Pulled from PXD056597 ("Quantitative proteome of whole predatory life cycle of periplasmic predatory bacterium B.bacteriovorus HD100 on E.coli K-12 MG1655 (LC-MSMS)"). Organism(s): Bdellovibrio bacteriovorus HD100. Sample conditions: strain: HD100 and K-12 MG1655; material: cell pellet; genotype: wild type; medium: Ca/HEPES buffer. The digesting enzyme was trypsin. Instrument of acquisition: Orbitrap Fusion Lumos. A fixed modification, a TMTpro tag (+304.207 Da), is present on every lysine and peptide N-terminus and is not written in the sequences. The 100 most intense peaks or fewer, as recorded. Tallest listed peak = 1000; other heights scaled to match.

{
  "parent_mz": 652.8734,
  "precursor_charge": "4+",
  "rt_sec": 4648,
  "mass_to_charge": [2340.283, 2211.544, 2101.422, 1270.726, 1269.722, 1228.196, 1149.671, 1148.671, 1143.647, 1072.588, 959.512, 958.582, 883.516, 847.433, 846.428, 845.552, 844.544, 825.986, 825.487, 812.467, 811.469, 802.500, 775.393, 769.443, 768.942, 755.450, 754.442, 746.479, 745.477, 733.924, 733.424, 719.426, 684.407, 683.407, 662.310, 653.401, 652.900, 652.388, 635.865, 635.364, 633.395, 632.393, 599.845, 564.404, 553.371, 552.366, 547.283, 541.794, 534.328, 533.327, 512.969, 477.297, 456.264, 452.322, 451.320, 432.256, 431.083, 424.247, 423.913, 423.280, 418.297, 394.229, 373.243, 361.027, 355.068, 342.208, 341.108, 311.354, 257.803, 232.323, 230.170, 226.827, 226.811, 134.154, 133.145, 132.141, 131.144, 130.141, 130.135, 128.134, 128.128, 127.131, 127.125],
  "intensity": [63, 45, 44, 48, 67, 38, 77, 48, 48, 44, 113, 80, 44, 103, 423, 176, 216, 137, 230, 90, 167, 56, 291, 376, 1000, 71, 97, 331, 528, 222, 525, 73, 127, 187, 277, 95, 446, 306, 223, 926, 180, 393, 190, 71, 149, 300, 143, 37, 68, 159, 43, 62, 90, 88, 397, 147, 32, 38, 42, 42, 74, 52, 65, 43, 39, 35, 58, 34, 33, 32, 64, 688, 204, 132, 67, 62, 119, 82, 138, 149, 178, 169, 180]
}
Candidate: LRPPSQSQAPVALIAIDDASVR
Confidence in the match: confident
Elemental formula: C108[13C]7H195N31[15N]2O35 | Error: -0.9 ppm | Explained intensity: 49% | Bonds covered: 11 of 21 | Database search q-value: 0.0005 | Precursor neutral mass: 2607.464 Da | Order not shown by the fragments: R2-Q8, P10-V11, A19-R22
Identified fragments: 127.125 -> tag reporter; 127.131 -> tag reporter; 128.128 -> tag reporter; 128.134 -> tag reporter; 130.135 -> tag reporter; 130.141 -> tag reporter; 131.144 -> tag reporter; 132.141 -> tag reporter; 133.145 -> tag reporter; 134.154 -> tag reporter; 418.297 -> b1; 432.256 -> y4; 547.283 -> y5; 599.845 -> b8 2+; 635.364 -> b9 2+; 635.865 -> b9 2+ isotope; 662.310 -> y6; 733.424 -> b11 2+; 733.924 -> b11 2+ isotope; 768.942 -> b12 2+; 769.443 -> b12 2+ isotope; 775.393 -> y7; 825.487 -> b13 2+; 825.986 -> b13 2+ isotope; 846.428 -> y8; 847.433 -> y8 isotope; 959.512 -> y9; 1072.588 -> y10; 1269.722 -> b9; 1270.726 -> b9 isotope